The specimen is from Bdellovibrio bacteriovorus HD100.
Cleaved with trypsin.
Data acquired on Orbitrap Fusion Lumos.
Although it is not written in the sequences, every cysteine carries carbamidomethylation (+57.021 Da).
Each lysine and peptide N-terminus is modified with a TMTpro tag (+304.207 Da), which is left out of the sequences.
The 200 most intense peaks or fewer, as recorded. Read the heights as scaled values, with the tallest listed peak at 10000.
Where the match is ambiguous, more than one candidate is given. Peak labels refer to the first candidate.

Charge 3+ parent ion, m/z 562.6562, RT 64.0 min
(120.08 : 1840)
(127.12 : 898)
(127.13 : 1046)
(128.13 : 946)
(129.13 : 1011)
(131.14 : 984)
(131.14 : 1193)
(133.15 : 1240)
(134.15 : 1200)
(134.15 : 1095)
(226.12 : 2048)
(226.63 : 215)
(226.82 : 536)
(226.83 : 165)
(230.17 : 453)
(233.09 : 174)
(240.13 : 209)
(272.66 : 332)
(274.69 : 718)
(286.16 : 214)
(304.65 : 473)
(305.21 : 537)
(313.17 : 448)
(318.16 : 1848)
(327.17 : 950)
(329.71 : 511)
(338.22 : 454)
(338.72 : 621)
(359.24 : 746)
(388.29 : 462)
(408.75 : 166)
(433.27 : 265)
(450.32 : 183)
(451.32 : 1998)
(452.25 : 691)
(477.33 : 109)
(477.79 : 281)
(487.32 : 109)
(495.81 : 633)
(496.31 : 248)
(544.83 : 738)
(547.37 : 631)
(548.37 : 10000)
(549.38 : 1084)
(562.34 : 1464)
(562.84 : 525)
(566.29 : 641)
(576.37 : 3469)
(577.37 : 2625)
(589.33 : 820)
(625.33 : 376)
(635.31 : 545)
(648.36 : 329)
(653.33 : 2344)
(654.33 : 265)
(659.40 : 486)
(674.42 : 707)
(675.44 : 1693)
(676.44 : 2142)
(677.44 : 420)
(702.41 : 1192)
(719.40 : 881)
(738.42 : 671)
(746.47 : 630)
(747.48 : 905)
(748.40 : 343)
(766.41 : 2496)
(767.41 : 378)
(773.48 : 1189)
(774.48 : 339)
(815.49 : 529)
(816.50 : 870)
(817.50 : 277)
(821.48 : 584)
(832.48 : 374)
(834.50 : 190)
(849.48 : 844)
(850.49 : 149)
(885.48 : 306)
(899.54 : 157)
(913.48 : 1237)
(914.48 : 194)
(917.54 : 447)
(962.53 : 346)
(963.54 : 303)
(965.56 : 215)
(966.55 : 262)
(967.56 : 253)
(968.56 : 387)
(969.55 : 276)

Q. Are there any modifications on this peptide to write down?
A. Yes. On the peptide: oxidation on M1.

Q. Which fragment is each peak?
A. 120.08 = imm. F, 127.12 = reporter ion, 127.13 = reporter ion, 128.13 = reporter ion, 129.13 = reporter ion, 131.14 = reporter ion, 131.14 = reporter ion, 133.15 = reporter ion, 134.15 = reporter ion, 134.15 = reporter ion, 226.12 = int. PQ, 274.69 = y2(2+), 305.21 = intact tag, 338.72 = y3(2+), 451.32 = y1, 452.25 = b1, 548.37 = y2, 549.38 = y2 13C, 566.29 = b2, 589.33 = b3-64, 625.33 = a3, 635.31 = b3-18, 653.33 = b3, 654.33 = b3 13C, 659.40 = y3-17, 676.44 = y3, 677.44 = y3 13C, 702.41 = b4-64, 738.42 = a4, 748.40 = b4-18, 766.41 = b4, 767.41 = b4 13C, 773.48 = y4, 774.48 = y4 13C, 849.48 = b5-64, 850.49 = b5-64 13C, 885.48 = a5, 913.48 = b5, 914.48 = b5 13C

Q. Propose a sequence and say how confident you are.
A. M(ox)NSLFPQPK
Confidence: 99%

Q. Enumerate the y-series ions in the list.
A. y1, y2, y3 and y4.

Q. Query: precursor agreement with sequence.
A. m/z (calc) = 562.6562; error = 0.0 ppm.

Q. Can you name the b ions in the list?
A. b1, b2, b3, b4 and b5.